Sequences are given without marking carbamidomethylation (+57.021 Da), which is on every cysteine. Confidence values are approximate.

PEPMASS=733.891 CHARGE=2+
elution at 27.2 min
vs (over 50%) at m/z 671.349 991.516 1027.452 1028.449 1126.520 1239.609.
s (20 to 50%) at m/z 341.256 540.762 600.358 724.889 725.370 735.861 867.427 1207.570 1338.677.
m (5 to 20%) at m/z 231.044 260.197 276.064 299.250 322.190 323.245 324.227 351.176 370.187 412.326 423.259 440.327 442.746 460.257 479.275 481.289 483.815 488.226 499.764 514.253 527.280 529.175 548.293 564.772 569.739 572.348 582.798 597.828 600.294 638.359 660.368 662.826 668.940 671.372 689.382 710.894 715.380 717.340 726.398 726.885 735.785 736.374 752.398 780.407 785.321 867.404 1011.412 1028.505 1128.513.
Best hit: KVIVCDNGTGYIK
Conf.: 99%
Not ruled out: -
Molecular formula: C64H107N17O20S
Intensity explained: 45%
Cleavages seen: 9 of 12
Residues whose order the peaks leave open: G8-G10, I12-K13
Interpreted peaks: 1126.520: y10, 1239.609: y11, 1027.452: y9, 341.256: b3, 867.427: y8, 1338.677: y12, 600.358: b5, 724.889: precursor-H2O 2+, 725.370: precursor-NH3 2+, 1207.570: b11, 260.197: y2, 638.359: y6, 440.327: b4, 752.398: y7, 423.259: y3, 323.245: b3-H2O, 412.326: a4, 715.380: b6, 324.227: b3-NH3, 514.253: b10-NH3 2+, 276.064: int CD

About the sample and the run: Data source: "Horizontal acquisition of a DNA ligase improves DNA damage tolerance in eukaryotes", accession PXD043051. The sample was taken from Adineta vaga. The protease here was trypsin. Spectra from timsTOF Pro.